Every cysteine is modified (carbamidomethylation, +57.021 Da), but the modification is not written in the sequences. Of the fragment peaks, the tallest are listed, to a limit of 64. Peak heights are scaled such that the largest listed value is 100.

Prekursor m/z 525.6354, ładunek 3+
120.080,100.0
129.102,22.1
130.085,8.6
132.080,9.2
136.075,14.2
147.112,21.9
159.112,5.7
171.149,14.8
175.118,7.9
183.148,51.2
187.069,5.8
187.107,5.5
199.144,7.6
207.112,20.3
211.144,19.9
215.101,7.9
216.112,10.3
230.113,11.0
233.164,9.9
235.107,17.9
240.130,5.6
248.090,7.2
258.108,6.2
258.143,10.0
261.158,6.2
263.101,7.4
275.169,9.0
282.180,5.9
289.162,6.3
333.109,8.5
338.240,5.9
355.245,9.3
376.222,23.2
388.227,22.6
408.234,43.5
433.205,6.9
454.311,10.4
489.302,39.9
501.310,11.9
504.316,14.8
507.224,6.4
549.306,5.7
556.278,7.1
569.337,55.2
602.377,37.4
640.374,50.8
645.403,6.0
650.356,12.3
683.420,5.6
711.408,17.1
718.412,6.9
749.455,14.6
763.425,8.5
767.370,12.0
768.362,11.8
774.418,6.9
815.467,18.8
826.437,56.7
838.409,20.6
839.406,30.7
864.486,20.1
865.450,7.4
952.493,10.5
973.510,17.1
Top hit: RVVVDAADFLLTQK
How sure: firm
Next best: none in contention
Bonds covered: 11 of 13; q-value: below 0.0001; Protein's organism: Caenorhabditis elegans; Order not fixed by the main ion series: R1-V3
Peak identities: 120.080 [b2-NH3++] | 826.437 [b8+] | 569.337 [b5+] | 640.374 [b6+] | 489.302 [y4+] | 602.377 [y5+] | 376.222 [y3+] | 129.102 [y1-H2O+] | 147.112 [y1+] | 864.486 [y7+] | 235.107 [int. DF-CO] | 973.510 [b9+] | 711.408 [b7+] | 171.149 [int. VV-CO] | 749.455 [y6+] | 230.113 [int. TQ] | 454.311 [b4+] | 258.143 [y2-NH3+] | 233.164 [int. FL-CO] | 355.245 [b3+] | 275.169 [y2+] | 130.085 [y1-NH3+] | 215.101 [int. VD] | 199.144 [int. VV] | 263.101 [int. DF] | 261.158 [int. FL] | 258.108 [int. DAA] | 187.069 [int. DA] | 683.420 [a7+] | 187.107 [int. VD-CO]

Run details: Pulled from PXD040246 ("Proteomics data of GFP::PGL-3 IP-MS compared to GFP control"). The specimen is from Caenorhabditis elegans. The sample: material: embryos; treatment: heat stress (26 °C); extract: GFP-Trap immunoprecipitation. Proteolysis: trypsin. Acquisition details: instrument Orbitrap Exploris 480, fragmentation HCD.